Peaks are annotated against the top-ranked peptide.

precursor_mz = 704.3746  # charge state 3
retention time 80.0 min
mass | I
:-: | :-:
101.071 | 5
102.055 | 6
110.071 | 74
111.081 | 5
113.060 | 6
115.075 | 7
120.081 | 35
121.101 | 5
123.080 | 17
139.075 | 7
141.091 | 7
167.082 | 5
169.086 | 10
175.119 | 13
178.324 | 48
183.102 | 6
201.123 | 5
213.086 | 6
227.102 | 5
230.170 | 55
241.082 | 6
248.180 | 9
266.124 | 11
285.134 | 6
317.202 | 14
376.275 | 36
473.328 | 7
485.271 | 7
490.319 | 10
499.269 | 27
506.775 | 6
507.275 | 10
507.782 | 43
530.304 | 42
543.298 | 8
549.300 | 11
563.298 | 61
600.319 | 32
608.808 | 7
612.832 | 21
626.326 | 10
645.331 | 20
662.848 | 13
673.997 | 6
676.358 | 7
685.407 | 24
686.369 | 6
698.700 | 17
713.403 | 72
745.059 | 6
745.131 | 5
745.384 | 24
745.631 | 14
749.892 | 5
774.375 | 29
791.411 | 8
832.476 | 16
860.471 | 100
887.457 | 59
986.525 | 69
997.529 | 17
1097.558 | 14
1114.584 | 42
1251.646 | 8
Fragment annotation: Imm-Q = 101.07, Imm-E = 102.06, Imm-H = 110.07, Imm-F = 120.08, y1 = 175.12, int. PE = 227.10, tag ion = 230.17, int. HQ = 266.12, int. FH = 285.13, b1 = 317.20, b7++ = 499.27, y4 = 530.30, b3 = 543.30, b8++ = 563.30, b4 = 600.32, b9++ = 612.83, y10++ = 626.33, y5 = 645.33, a5 = 685.41, prec-NH3+++ = 698.70, b5 = 713.40, y6 = 774.38, b12++ = 791.41, a6 = 832.48, b6 = 860.47, y7 = 887.46, y8 = 986.53, b7 = 997.53, y9-NH3 = 1097.56, y9 = 1114.58, y10 = 1251.65
Rank 1: (tmt)-SPEGLFHQVLEDIQNR
Reliability: confident, 99%
PTMs: a TMT 6/10/11-plex tag on the N-terminus | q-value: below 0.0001 | Protein match: Nicotinamide riboside kinase 2 (Nmrk2, Q9D7C9) | Residues: 175-190 | Organism: Mus musculus | Residues the ladder does not order: P2-E3, I13-N15

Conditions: The sample was sourced from Mus musculus. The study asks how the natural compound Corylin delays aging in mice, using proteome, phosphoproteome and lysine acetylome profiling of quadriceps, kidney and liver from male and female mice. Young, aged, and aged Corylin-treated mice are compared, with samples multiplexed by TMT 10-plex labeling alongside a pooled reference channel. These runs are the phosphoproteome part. Conditions of this sample: strain: C57BL/6J; material: quadriceps muscle; extract: TiO2 phosphopeptide enrichment (acetyl-lysine flow-through); sex: male; mixed groups: young, aged, aged + Corylin, pooled reference. Proteins were proteolysed with trypsin. Acquisition instrument: Orbitrap Fusion Lumos.